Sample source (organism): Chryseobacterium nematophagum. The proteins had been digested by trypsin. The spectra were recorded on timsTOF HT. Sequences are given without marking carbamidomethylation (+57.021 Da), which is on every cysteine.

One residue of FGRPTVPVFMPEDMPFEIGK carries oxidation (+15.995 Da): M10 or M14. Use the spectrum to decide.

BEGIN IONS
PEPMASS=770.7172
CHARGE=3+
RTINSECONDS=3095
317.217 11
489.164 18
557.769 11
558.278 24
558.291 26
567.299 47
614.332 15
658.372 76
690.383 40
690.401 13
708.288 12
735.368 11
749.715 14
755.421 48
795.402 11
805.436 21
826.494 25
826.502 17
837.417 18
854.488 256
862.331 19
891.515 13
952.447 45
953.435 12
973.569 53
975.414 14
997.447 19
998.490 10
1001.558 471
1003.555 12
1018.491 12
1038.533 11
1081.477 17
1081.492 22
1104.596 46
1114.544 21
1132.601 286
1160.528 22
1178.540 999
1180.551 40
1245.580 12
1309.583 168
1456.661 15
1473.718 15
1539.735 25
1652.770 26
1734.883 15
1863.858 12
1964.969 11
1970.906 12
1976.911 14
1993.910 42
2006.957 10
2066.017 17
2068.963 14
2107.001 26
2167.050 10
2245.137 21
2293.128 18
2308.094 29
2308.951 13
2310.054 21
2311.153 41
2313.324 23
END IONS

The site that agrees with y8 at 952.447, b10 at 1132.601 and y10 at 1178.540 is M14 and not M10. M14 is the modified position, so the peptide reads FGRPTVPVFMPEDM(+15.99)PFEIGK.

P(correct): 0.99
Interpreted peaks: y3 317.217, int PEDM(+15.99) 489.164, b10-NH3²⁺ 558.291, b6 658.372, y6 690.383, b7 755.421, a8 826.494, y7 837.417, b8 854.488, y8 952.447, a9 973.569, b9 1001.558, y9 1081.492, a10 1104.596, y10-CH4SO 1114.544, b10 1132.601, y10-H2O 1160.528, y10 1178.540, y11-CH4SO 1245.580, y11 1309.583, y12 1456.661, b13 1473.718, y14 1652.770, b17-NH3 1976.911, b17 1993.910, b18 2107.001